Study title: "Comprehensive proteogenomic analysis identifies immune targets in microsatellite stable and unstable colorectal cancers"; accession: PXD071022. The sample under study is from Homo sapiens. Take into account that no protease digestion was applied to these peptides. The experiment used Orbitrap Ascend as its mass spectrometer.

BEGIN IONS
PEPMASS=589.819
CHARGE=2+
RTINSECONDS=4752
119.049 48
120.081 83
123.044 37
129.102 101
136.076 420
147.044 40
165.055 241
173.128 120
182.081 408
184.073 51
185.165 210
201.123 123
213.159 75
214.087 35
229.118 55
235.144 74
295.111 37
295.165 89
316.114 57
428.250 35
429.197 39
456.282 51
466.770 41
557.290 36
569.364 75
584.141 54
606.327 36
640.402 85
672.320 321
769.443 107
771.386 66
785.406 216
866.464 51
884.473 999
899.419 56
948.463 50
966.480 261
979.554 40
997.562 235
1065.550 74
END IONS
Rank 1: IVKDLAEDLY
Match confidence: 99%
Modifications: none | Matched intensity: 68% | Organism: Homo sapiens
Fragment annotation: 182.081 is y1; 295.165 is y2; 966.480 is y8; 1065.550 is y9; 213.159 is b2; 456.282 is b4; 569.364 is b5; 640.402 is b6; 769.443 is b7; 884.473 is b8; 997.562 is b9; 948.463 is y8-H2O; 866.464 is b8-H2O; 979.554 is b9-H2O; 185.165 is a2; 201.123 is internal-DL-CO; 229.118 is internal-DL; 316.114 is internal-AED; 428.250 is internal-KDLA; 429.197 is internal-DLAE; 136.076 is imm. Y